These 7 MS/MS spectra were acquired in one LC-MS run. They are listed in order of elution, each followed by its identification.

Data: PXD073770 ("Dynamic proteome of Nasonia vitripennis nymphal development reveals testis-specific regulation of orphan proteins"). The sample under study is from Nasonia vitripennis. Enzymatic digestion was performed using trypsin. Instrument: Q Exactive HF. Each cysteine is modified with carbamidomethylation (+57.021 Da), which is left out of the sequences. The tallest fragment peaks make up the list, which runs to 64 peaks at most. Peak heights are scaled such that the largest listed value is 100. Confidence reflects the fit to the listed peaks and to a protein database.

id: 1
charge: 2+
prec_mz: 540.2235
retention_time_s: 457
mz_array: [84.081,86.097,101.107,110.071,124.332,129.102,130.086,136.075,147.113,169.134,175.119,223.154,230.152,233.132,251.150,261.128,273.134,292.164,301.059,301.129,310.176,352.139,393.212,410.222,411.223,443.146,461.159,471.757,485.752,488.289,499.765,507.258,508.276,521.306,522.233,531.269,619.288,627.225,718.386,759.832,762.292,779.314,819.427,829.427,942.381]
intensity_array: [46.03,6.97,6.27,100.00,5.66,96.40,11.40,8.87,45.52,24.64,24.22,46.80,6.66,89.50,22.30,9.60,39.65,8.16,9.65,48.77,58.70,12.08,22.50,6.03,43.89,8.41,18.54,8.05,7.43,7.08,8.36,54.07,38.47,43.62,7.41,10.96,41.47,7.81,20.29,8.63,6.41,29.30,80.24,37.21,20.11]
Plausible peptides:
- HYCPSCQK: confident, 99%
PTMs: only the fixed ones; Chemical formula: C44H66N14O14S2; Cleavages seen: 5 of 7; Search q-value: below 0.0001; From protein: LITAF domain-containing protein (100114621, A0A7M7HBT0)
Fragment matches: 147.113 -> y1 | 522.233 -> y4 | 619.288 -> y5 | 779.314 -> y6 | 942.381 -> y7 | 301.129 -> b2 | 461.159 -> b3 | 129.102 -> y1-H2O | 130.086 -> y1-NH3 | 762.292 -> y6-NH3 | 443.146 -> b3-H2O | 273.134 -> a2 | 84.081 -> K-NH3 immonium | 101.107 -> K immonium | 110.071 -> H immonium | 136.075 -> Y immonium

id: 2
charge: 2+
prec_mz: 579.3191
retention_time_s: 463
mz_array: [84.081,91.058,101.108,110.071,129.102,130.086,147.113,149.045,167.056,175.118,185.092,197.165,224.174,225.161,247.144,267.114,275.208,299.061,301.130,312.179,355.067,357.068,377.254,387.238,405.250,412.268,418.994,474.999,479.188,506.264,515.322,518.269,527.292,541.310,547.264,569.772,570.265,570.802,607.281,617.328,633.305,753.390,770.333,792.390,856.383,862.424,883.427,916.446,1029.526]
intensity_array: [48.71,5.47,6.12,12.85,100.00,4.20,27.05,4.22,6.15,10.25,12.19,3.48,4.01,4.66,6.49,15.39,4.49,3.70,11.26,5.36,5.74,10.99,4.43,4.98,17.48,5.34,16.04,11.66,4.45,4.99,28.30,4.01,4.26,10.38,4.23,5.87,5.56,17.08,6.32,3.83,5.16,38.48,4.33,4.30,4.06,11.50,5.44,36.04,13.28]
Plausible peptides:
- KLYPDEHKK: confident, 99%
PTMs: none; Chemical formula: C53H84N14O15; Cleavages seen: 7 of 8; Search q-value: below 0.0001
Fragment matches: 147.113 -> y1 | 275.208 -> y2 | 412.268 -> y3 | 541.310 -> y4 | 753.390 -> y6 | 916.446 -> y7 | 1029.526 -> y8 | 405.250 -> b3 | 617.328 -> b5 | 883.427 -> b7 | 506.264 -> b8++ | 129.102 -> y1-H2O | 130.086 -> y1-NH3 | 224.174 -> b2-H2O | 225.161 -> b2-NH3 | 387.238 -> b3-H2O | 101.108 -> a1 | 377.254 -> a3 | 570.802 -> precursor-NH3++ | 479.188 -> internal PDEH | 607.281 -> internal PDEHK | 84.081 -> K-NH3 immonium | 110.071 -> H immonium

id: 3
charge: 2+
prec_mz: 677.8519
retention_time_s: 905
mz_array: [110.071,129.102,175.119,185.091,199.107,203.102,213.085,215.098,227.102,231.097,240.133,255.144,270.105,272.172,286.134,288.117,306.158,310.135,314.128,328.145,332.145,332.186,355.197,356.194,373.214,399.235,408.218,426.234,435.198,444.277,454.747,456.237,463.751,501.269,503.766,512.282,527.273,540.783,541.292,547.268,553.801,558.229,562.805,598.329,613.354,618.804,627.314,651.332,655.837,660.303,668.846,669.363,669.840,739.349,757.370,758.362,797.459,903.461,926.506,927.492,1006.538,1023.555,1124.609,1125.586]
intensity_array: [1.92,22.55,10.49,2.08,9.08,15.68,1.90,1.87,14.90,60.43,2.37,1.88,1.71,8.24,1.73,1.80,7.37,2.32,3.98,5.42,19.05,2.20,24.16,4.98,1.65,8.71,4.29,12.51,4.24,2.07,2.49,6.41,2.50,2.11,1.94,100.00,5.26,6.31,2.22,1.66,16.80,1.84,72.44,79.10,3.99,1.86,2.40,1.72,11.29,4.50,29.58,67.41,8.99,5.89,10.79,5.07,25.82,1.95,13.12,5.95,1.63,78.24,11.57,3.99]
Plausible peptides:
- TETPEKAPQTPR: confident, 99%
PTMs: none; Chemical formula: C57H95N17O21; Cleavages seen: 10 of 11; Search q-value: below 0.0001
Fragment matches: 175.119 -> y1 | 272.172 -> y2 | 373.214 -> y3 | 501.269 -> y4 | 598.329 -> y5 | 669.363 -> y6 | 797.459 -> y7 | 399.235 -> y7++ | 926.506 -> y8 | 463.751 -> y8++ | 1023.555 -> y9 | 512.282 -> y9++ | 1124.609 -> y10 | 562.805 -> y10++ | 231.097 -> b2 | 332.145 -> b3 | 757.370 -> b7 | 255.144 -> y2-NH3 | 356.194 -> y3-NH3 | 454.747 -> y8-H2O++ | 1006.538 -> y9-NH3 | 503.766 -> y9-NH3++ | 553.801 -> y10-H2O++ | 618.804 -> y11-NH3++ | 213.085 -> b2-H2O | 203.102 -> a2 | 668.846 -> precursor-H2O++ | 199.107 -> internal TP | 227.102 -> internal PE | 355.197 -> internal PEK | 426.234 -> internal PEKA

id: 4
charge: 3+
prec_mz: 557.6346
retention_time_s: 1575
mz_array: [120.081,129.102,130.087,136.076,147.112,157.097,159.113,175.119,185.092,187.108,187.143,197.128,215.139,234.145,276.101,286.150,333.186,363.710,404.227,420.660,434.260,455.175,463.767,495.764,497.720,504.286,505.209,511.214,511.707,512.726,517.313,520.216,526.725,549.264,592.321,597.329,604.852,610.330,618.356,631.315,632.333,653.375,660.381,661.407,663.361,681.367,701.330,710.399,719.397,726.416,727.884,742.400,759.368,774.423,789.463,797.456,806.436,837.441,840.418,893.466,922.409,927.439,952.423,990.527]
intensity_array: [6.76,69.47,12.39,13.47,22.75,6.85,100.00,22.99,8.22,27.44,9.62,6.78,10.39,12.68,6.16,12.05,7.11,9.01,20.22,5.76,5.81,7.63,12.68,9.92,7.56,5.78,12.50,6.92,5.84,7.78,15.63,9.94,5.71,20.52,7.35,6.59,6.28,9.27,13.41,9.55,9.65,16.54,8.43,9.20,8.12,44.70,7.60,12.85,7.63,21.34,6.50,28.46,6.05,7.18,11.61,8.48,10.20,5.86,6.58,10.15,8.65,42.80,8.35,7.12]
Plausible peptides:
- ARPTPSAPSSTTLATGR: confident, 99%
PTMs: none; Chemical formula: C69H119N23O25; Cleavages seen: 10 of 16; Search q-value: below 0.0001; From protein: RNA-binding protein 10 (A0A7M7H5N3)
Fragment matches: 175.119 -> y1 | 333.186 -> y3 | 404.227 -> y4 | 517.313 -> y5 | 618.356 -> y6 | 719.397 -> y7 | 806.436 -> y8 | 893.466 -> y9 | 990.527 -> y10 | 495.764 -> y10++ | 610.330 -> b6 | 681.367 -> b7 | 592.321 -> b6-H2O | 663.361 -> b7-H2O | 653.375 -> a7

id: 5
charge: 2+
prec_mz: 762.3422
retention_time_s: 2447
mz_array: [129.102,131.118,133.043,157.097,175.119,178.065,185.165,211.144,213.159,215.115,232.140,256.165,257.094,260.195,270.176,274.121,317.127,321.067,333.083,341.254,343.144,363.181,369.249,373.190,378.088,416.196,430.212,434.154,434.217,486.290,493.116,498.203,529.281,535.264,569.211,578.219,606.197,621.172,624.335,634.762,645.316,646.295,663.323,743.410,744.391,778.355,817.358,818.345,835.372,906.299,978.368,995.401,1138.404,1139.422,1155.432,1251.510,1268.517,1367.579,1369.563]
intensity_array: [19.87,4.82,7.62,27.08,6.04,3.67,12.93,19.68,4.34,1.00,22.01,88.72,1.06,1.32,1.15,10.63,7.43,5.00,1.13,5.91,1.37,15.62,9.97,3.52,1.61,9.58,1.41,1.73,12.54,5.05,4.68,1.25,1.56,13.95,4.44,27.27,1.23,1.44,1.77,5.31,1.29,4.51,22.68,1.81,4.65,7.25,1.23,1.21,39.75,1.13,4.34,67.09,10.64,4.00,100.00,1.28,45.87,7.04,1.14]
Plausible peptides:
- GVVICCGDQTAMGR: confident, 99%
PTMs: only the fixed ones; Chemical formula: C59H102N20O21S3; Cleavages seen: 12 of 13; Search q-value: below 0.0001
Fragment matches: 175.119 -> y1 | 232.140 -> y2 | 363.181 -> y3 | 434.217 -> y4 | 535.264 -> y5 | 663.323 -> y6 | 778.355 -> y7 | 835.372 -> y8 | 995.401 -> y9 | 498.203 -> y9++ | 1155.432 -> y10 | 578.219 -> y10++ | 1268.517 -> y11 | 634.762 -> y11++ | 1367.579 -> y12 | 157.097 -> b2 | 256.165 -> b3 | 369.249 -> b4 | 529.281 -> b5 | 215.115 -> y2-NH3 | 645.316 -> y6-H2O | 646.295 -> y6-NH3 | 817.358 -> y8-H2O | 818.345 -> y8-NH3 | 978.368 -> y9-NH3 | 1138.404 -> y10-NH3 | 569.211 -> y10-H2O++ | 129.102 -> a2 | 341.254 -> a4 | 185.165 -> internal VI-CO | 213.159 -> internal VI | 274.121 -> internal IC | 321.067 -> internal CC | 333.083 -> internal CGD | 373.190 -> internal VIC | 378.088 -> internal CCG | 434.154 -> internal ICC | 493.116 -> internal CCGD | 133.043 -> C(cam) immonium

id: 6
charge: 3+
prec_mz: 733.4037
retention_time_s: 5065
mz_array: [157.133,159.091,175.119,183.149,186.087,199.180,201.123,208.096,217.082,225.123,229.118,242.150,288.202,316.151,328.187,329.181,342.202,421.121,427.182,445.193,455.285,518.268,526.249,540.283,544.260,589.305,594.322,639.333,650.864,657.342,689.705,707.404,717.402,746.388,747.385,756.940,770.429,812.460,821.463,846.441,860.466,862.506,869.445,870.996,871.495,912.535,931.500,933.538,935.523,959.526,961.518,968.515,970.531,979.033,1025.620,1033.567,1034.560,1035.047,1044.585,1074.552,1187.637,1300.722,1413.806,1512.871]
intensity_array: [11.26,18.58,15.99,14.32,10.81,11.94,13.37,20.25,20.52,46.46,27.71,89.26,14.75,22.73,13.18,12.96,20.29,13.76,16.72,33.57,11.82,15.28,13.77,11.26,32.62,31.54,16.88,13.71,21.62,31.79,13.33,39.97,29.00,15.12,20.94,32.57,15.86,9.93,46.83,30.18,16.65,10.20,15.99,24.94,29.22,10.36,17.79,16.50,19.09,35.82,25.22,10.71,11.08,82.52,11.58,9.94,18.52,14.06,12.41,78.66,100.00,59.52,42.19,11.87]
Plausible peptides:
- LQSEVEVLIIDLEKANGTAR: confident, 99%
PTMs: none; Chemical formula: C95H164N26O33; Cleavages seen: 15 of 19; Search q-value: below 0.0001; From protein: Paramyosin (100114679, A0A7M7H8N9)
Fragment matches: 175.119 -> y1 | 518.268 -> y5 | 589.305 -> y6 | 717.402 -> y7 | 846.441 -> y8 | 959.526 -> y9 | 1074.552 -> y10 | 1187.637 -> y11 | 594.322 -> y11++ | 1300.722 -> y12 | 650.864 -> y12++ | 1413.806 -> y13 | 707.404 -> y13++ | 1512.871 -> y14 | 756.940 -> y14++ | 821.463 -> y15++ | 870.996 -> y16++ | 935.523 -> y17++ | 979.033 -> y18++ | 242.150 -> b2 | 329.181 -> b3 | 812.460 -> y15-H2O++ | 225.123 -> b2-NH3 | 968.515 -> b18-NH3++ | 186.087 -> internal AN | 201.123 -> internal EV-CO | 217.082 -> internal SE | 229.118 -> internal EV | 316.151 -> internal SEV | 328.187 -> internal VEV | 342.202 -> internal EVL | 445.193 -> internal SEVE | 455.285 -> internal EVLI | 871.495 -> y16++ iso1

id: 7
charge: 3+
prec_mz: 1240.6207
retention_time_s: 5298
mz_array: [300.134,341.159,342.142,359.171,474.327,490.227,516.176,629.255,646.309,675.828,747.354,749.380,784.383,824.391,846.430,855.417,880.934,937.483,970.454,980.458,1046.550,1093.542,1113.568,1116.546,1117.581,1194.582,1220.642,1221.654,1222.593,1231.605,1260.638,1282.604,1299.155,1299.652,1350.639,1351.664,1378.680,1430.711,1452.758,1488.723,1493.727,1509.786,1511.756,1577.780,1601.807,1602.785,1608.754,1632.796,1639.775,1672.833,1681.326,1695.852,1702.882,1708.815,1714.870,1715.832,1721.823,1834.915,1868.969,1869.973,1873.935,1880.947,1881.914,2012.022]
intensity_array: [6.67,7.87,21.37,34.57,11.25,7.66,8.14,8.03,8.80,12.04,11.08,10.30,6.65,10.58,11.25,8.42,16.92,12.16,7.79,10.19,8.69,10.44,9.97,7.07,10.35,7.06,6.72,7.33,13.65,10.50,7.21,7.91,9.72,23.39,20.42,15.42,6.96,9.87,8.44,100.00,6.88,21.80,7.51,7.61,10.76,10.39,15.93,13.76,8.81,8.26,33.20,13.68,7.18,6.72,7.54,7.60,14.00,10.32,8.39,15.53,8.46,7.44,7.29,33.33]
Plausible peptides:
- NPFPPQYAAISEQHQPAELIPMFSTIEYTIMR: fairly confident, 90%
PTMs: none; Chemical formula: C170H255N41O49S2; Cleavages seen: 8 of 31; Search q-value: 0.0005; From protein: Protein transport protein SEC23 (100114786, A0A7M7GDQ9)
Fragment matches: 1113.568 -> y9 | 1260.638 -> y10 | 1488.723 -> y12 | 1601.807 -> y13 | 1714.870 -> y14 | 2012.022 -> y17 | 1632.796 -> y28++ | 1681.326 -> y29++ | 359.171 -> b3 | 1708.815 -> b15 | 1116.546 -> b20++ | 1194.582 -> y20-NH3++ | 1511.756 -> y26-NH3++ | 1672.833 -> y29-NH3++ | 341.159 -> b3-H2O | 342.142 -> b3-NH3